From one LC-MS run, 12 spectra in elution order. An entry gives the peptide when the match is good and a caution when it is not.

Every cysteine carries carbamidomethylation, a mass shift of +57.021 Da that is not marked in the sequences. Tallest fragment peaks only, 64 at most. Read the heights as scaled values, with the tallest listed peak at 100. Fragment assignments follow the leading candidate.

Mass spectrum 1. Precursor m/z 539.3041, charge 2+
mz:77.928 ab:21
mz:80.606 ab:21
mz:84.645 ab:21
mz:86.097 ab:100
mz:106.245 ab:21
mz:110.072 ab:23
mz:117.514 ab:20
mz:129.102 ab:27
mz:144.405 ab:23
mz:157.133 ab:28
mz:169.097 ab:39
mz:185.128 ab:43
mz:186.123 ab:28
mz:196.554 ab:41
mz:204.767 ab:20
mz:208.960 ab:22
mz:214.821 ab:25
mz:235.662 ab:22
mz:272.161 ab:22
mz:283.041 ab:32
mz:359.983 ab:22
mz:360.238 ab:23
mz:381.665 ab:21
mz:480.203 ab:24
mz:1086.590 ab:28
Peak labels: none made
Leading candidate: unknown

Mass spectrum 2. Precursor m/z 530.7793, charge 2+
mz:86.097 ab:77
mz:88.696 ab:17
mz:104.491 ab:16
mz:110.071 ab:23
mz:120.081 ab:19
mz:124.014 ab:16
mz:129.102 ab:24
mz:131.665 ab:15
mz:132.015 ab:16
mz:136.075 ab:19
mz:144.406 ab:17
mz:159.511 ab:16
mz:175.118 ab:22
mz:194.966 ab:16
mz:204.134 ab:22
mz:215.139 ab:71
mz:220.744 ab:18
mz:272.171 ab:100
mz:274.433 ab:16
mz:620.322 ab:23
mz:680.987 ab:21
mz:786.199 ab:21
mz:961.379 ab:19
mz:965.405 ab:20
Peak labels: none made
Leading candidate: unidentified

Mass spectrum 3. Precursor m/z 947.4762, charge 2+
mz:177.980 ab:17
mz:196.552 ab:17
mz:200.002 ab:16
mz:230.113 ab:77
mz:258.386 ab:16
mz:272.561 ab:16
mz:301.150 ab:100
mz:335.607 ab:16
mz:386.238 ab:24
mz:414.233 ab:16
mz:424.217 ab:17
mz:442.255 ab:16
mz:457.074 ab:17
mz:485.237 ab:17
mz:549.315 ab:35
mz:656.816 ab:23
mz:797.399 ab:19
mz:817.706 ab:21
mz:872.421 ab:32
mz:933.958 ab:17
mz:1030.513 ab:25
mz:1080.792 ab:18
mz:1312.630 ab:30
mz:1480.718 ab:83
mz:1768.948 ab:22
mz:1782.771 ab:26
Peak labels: none made
Leading candidate: no peptide assigned

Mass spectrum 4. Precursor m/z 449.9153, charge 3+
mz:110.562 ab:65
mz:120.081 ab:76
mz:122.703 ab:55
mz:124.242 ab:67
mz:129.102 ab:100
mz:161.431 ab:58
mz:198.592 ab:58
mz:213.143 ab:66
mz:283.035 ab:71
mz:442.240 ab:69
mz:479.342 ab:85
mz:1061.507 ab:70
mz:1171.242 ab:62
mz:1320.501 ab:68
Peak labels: b2-H2O++ at 120.08; y1-H2O at 129.10; b4 at 442.24
Leading candidate: KQANDLVSTLMK (25%) / anything else (75%)

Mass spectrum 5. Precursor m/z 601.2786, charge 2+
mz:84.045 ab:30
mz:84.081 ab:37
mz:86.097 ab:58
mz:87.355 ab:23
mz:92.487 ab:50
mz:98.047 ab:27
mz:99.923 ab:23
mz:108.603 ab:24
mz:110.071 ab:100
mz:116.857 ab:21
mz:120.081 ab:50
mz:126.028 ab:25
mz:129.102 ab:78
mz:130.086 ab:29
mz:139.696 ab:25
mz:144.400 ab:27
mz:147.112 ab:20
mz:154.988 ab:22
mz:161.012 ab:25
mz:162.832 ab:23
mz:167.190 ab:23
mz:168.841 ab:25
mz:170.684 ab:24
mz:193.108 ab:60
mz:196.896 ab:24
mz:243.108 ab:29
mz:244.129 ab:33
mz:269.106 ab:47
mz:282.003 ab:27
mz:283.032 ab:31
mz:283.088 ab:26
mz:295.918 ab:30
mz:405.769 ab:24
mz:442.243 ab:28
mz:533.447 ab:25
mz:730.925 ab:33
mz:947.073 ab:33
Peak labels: none made
Leading candidate: unknown

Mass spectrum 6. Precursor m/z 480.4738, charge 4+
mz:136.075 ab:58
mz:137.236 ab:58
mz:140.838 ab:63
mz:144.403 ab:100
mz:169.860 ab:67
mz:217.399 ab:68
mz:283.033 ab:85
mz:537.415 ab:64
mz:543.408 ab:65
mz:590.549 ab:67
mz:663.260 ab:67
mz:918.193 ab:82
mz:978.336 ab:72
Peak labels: none made
Leading candidate: not identified

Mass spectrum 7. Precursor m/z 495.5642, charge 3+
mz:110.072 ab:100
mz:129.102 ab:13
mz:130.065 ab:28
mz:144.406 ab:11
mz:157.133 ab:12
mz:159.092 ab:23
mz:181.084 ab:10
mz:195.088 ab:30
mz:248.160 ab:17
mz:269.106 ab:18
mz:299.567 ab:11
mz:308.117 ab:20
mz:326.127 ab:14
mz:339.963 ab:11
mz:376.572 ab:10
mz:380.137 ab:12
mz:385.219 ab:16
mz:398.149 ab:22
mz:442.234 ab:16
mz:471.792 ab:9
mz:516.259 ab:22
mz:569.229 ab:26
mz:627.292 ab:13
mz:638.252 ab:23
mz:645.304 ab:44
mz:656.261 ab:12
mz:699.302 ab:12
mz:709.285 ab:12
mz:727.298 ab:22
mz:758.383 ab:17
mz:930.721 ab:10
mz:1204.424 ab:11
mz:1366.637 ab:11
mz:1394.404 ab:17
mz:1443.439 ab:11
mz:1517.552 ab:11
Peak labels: none made
Leading candidate: unidentified

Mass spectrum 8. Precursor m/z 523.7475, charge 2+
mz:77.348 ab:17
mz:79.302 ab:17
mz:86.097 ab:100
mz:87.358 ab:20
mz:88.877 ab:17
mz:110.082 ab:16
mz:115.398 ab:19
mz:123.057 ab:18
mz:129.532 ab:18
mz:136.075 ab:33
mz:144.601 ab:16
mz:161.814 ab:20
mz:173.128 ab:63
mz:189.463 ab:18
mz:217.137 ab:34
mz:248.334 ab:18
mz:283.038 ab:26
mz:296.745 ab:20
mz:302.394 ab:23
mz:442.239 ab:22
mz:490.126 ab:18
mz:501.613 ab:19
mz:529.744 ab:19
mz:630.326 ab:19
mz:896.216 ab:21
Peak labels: imm(Y) at 136.08; y6 at 630.33
Leading candidate: (-17.03)-QAAYSSPSPR (50%) / anything else (50%)

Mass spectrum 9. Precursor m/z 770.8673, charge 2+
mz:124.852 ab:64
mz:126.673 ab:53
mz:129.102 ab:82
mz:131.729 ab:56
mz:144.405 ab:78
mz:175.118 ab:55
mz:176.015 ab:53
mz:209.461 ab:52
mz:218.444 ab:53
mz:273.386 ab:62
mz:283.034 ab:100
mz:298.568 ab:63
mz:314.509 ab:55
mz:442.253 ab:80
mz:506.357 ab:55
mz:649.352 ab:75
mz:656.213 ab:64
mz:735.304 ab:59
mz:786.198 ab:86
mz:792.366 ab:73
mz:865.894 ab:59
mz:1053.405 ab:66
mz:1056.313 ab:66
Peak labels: none made
Leading candidate: no reliable match

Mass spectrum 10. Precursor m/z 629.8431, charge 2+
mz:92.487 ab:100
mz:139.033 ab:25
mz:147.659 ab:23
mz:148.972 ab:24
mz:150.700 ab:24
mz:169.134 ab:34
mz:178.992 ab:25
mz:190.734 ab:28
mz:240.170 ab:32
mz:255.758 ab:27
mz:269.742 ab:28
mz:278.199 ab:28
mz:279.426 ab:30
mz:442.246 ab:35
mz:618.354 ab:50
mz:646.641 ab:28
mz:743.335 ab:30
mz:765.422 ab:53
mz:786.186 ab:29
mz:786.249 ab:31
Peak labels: none made
Leading candidate: no reliable match

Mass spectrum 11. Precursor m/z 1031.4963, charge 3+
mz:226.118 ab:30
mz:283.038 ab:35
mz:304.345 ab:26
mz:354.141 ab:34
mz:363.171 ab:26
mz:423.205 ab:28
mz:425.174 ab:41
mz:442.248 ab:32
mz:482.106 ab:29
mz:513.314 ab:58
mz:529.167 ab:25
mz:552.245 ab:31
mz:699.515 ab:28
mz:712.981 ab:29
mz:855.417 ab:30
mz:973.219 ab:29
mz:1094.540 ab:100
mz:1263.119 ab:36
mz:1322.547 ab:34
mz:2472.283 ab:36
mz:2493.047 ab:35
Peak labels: none made
Leading candidate: none found

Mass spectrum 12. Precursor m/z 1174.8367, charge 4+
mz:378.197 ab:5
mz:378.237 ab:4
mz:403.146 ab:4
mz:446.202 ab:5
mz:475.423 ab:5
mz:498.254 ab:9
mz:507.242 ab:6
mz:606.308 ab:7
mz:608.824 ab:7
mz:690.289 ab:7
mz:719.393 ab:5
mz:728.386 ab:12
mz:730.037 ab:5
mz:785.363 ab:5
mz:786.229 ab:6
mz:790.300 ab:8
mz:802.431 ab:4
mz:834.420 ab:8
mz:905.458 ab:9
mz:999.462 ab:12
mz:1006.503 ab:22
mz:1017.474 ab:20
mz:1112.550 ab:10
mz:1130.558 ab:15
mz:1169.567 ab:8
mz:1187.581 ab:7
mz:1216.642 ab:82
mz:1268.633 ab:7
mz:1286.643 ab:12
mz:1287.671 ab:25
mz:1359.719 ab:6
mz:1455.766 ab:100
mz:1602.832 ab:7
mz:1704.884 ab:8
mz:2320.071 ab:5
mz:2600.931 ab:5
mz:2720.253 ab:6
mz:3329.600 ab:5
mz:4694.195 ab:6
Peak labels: none made
Leading candidate: no confident match

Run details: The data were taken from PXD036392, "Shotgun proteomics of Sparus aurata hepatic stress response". Organism(s): Sparus aurata. Proteins were digested with trypsin. The spectra were recorded on Q Exactive.